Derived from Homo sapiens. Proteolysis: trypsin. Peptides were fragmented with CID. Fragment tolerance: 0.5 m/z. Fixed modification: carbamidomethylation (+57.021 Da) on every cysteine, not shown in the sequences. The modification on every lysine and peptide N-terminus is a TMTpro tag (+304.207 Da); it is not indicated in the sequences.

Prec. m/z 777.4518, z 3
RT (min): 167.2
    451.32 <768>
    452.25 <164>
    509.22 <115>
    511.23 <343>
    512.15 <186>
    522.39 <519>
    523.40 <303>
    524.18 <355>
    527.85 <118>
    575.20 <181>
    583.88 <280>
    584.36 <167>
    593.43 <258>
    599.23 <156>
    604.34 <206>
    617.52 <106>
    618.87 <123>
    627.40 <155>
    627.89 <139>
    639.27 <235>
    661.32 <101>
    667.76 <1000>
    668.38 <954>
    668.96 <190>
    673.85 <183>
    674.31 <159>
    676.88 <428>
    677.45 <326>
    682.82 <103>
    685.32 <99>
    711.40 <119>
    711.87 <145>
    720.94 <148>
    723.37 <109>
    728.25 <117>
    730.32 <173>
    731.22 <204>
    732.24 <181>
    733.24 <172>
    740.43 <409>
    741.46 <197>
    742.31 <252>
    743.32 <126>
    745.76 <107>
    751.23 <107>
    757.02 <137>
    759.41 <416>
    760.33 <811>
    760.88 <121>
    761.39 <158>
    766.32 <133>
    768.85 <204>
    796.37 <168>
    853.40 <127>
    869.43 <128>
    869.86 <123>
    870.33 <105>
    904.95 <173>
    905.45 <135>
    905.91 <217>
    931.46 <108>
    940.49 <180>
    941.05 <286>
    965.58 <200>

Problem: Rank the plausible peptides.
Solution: FM[Oxidation]PVGLIAGASLLM[Oxidation]AAK - confident

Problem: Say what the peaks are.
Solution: y_1 451.32 | y_2 522.39 | y_3 593.43 | y_4 740.43 | b_6 965.58 | a_3 668.38 | y_4 13C 741.46

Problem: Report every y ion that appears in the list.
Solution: y1, y2, y3 and y4.

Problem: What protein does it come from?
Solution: Transmembrane protein 14B (TMEM14B, Q9NUH8), residues 88 to 104 (shared; other genes: 1).

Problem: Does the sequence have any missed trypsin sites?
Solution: None.

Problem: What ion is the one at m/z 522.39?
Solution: m/z 522.39 = y_2; the last 2 residues (AK), charge 1+.